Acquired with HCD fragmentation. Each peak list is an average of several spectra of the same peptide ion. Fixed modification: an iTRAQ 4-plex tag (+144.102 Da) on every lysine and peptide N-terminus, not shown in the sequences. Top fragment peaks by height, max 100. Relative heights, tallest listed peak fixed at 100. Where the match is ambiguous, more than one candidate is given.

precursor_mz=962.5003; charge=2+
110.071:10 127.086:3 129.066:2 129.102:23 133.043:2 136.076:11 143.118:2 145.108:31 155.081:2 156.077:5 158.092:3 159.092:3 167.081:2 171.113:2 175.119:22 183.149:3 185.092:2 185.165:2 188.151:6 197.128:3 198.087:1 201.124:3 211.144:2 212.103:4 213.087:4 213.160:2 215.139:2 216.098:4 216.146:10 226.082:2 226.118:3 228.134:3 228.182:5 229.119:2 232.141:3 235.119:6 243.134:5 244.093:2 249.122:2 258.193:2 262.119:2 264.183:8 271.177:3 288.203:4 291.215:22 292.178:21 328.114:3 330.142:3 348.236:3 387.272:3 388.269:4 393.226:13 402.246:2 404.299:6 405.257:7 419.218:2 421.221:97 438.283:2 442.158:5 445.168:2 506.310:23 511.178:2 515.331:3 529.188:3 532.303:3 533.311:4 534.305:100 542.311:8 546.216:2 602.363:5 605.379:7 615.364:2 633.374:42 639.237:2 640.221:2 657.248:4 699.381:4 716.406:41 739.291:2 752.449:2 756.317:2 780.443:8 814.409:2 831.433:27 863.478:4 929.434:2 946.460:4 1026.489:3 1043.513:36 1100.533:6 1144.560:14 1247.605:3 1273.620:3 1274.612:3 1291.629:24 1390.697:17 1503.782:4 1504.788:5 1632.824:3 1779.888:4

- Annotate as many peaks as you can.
  534.305 b3; 421.221 b2; 633.374 b4; 716.406 y6; 1043.513 y9; 145.108 tag ion; 831.433 y7; 1291.629 y11; 506.310 a3; 175.119 y1; 292.178 b1; 1390.697 y12; 1144.560 y10; 393.226 a2; 780.443 b5; 264.183 a1; 605.379 a4; 243.134 int. EI; 1504.788 y13 isotope; 602.363 y5; 442.158 int. PDDN; 1503.782 y13; 288.203 y2; 699.381 y6-NH3; 657.248 int. PDDNSQ; 213.087 int. PD; 216.098 int. SQ; 863.478 b6-H2O; 946.460 y8; 330.142 int. NSQ; 1026.489 y9-NH3; 271.177 y2-NH3; 158.092 y1-NH3; 228.134 int. QV; 515.331 y4; 1274.612 y11-NH3; 529.188 int. PDDNS; 328.114 int. PDD; 387.272 y3; 1632.824 y14; 1273.620 y11-H2O; 929.434 y8-NH3; 215.139 int. EI-CO; 213.160 int. IV; 185.165 int. IV-CO; 752.449 a5; 814.409 y7-NH3; 185.092 int. PD-CO; 445.168 int. DNSQ; 249.122 int. FT; 615.364 b4-H2O; 198.087 int. SQ-H2O

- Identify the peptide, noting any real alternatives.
  FEIVFTPDDNSQVLR
Estimated confidence: confident

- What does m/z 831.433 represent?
  The ion at m/z 831.433 is y7, corresponding to the last 7 residues (DNSQVLR), charge 1+.